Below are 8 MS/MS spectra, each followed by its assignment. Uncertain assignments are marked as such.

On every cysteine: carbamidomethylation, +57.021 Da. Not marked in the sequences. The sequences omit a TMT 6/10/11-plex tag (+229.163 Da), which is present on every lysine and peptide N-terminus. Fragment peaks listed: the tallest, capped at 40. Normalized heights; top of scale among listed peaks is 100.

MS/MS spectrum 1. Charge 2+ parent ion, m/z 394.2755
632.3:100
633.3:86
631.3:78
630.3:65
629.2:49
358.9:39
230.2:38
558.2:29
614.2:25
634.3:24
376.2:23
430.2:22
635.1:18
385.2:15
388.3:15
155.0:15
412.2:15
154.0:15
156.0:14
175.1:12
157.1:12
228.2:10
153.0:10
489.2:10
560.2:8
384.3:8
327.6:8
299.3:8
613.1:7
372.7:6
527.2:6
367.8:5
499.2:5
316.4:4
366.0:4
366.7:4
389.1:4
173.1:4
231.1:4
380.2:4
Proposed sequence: unidentified

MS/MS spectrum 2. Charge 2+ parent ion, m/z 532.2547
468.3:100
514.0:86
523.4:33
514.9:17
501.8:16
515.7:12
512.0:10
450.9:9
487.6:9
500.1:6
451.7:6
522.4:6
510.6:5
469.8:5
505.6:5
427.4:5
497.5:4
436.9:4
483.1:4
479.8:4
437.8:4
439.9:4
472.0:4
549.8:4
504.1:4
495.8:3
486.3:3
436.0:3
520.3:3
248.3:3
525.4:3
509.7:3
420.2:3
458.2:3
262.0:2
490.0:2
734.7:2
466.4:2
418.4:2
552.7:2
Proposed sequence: unassigned

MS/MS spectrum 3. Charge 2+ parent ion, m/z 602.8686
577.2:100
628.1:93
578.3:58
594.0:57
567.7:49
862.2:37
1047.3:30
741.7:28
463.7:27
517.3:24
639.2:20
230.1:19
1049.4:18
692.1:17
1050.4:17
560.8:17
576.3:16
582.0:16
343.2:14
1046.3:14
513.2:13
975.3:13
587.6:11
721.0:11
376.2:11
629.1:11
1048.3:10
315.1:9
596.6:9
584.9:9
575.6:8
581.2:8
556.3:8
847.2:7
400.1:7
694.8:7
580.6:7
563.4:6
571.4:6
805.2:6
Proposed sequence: LGLDSNK
Chance of being right: 70%
Peaks accounted for:
m/z 315.1: a1
m/z 343.2: b1
m/z 376.2: y1
m/z 400.1: b2
m/z 513.2: b3
m/z 577.2: y3
m/z 594.0: prec-H2O^2
m/z 628.1: b4
m/z 629.1: b4 13C
m/z 692.1: y4
m/z 805.2: y5
m/z 862.2: y6

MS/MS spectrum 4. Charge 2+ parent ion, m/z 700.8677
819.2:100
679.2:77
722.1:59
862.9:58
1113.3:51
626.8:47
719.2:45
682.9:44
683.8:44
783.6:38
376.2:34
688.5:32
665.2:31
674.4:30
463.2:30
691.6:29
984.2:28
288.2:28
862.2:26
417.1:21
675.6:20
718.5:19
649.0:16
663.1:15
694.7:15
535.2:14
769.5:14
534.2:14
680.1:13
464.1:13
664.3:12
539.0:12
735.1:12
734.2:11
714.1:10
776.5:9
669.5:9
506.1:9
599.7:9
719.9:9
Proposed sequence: unidentified

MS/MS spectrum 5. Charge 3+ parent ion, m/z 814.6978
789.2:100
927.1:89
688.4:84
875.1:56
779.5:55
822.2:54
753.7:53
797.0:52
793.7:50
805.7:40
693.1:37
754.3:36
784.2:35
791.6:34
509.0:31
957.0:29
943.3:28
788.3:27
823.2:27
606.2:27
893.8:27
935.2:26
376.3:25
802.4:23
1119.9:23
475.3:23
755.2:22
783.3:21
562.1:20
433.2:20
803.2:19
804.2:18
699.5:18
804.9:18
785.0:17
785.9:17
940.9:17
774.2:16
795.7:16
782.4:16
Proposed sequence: no confident match

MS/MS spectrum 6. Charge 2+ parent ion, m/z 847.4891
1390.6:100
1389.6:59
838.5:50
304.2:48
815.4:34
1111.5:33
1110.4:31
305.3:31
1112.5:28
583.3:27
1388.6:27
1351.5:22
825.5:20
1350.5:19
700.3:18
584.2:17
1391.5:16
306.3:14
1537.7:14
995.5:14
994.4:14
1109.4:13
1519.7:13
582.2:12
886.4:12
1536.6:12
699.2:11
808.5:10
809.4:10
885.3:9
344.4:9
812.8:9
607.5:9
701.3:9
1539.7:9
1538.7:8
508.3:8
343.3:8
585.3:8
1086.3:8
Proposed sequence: no reliable match

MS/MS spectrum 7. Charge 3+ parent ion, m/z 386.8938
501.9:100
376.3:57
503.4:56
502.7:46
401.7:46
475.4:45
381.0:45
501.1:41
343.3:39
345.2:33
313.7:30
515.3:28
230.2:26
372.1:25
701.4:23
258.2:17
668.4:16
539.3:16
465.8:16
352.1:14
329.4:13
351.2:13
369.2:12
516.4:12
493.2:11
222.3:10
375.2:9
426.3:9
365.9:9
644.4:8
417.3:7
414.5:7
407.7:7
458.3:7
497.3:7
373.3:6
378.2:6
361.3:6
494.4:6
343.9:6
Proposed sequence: TLAEGVPSR
Chance of being right: 40%
Lower-ranked matches: PSTPTTAVR (10%)
Another sequence also explains some of the peaks.
Peaks accounted for (top candidate):
m/z 258.2: y5^2
m/z 313.7: b4-H2O^2 or y6-H2O^2
m/z 351.2: b5^2
m/z 381.0: prec-H2O^3
m/z 426.3: b2-H2O
m/z 458.3: y4
m/z 493.2: b8^2
m/z 515.3: y5 or b3
m/z 644.4: b4 or y6
m/z 701.4: b5

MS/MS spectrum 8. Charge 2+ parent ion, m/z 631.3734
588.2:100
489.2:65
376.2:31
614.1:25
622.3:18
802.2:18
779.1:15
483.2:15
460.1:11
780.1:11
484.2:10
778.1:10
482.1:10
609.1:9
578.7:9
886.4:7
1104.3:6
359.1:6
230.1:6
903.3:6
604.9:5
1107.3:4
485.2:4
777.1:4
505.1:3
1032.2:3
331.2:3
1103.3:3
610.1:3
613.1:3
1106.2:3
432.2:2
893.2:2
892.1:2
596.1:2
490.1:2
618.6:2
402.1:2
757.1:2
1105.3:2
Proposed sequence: ETPSIEK
Chance of being right: 60%
Peaks accounted for:
m/z 331.2: a1
m/z 376.2: y1
m/z 432.2: a2
m/z 460.1: b2
m/z 505.1: y2
m/z 622.3: prec-H2O^2
m/z 757.1: b5
m/z 802.2: y5
m/z 903.3: y6

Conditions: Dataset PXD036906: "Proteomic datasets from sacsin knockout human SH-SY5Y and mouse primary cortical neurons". The sample derives from Mus musculus. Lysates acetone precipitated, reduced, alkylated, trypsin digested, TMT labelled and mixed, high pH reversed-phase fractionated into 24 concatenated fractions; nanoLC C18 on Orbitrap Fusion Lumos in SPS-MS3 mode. The proteins underwent trypsin digestion. Peptide fragmentation: CID. The fragment scans are low resolution (about ±0.5 m/z).